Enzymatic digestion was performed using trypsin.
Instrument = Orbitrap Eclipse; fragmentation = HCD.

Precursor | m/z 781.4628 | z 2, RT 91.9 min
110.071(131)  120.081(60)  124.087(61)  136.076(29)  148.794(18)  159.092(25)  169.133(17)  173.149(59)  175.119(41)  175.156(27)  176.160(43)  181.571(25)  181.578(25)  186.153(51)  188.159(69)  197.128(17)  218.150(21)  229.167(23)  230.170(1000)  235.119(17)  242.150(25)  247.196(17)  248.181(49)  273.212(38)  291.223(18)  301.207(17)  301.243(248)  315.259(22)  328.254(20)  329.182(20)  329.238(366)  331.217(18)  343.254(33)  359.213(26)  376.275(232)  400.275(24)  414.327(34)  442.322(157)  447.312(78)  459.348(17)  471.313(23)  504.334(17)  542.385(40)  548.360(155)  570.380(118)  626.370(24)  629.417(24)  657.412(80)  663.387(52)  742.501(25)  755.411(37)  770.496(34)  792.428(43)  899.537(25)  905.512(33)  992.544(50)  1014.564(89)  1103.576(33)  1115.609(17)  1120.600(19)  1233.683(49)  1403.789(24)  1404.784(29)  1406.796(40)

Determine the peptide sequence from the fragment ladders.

Precursor m/z = 781.4628, charge = 2+, neutral mass = 1560.911 Da.

y ladder as read from the C-terminus, with water plus a proton (19.018) as the base:
y1 376.275: +357.257 = K(+229.16)
y2 447.312: +71.037 = A
y3 548.360: +101.048 = T
y4 663.387: +115.027 = D
y5 792.428: +129.041 = E
y6 905.512: +113.084 = L/I
y7 992.544: +87.032 = S
y8 1120.600: +128.056 = Q
y9 1233.683: +113.083 = L/I
The gap from the last y ion to the whole peptide (MH+) is 328.24, which corresponds to V with the terminal +229.16

In the b series, reading runs from the N-terminus and begins at a proton (1.007):
b1 329.238: +328.231 = V with the terminal +229.16
b2 442.322: +113.084 = L/I
b3 570.380: +128.058 = Q
b4 657.412: +87.032 = S
b5 770.496: +113.084 = L/I
b6 899.537: +129.041 = E
b7 1014.564: +115.027 = D
b8 1115.609: +101.045 = T
The whole peptide (MH+ - H2O) lies 428.30 above the last b ion, matching a gap that may be A + K(+229.16) (this step gives no order)

So the match is (tmt)-VIQSLEDTAK(tmt), and its mass works out to 1560.913 Da. Note that the steps do not separate L from I.

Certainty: 0.99
Assignments: y1 376.275 | y2 447.312 | y3 548.360 | y4 663.387 | y5 792.428 | y6 905.512 | y7 992.544 | y8 1120.600 | y9 1233.683 | b1 329.238 | b2 442.322 | b3 570.380 | b4 657.412 | b5 770.496 | b6 899.537 | b7 1014.564 | b8 1115.609 | y8-17 1103.576 | a1 301.243 | a2 414.327 | a3 542.385 | a4 629.417 | a5 742.501 | IQ internal 242.150 | IQS internal 329.182 | tag ion 230.170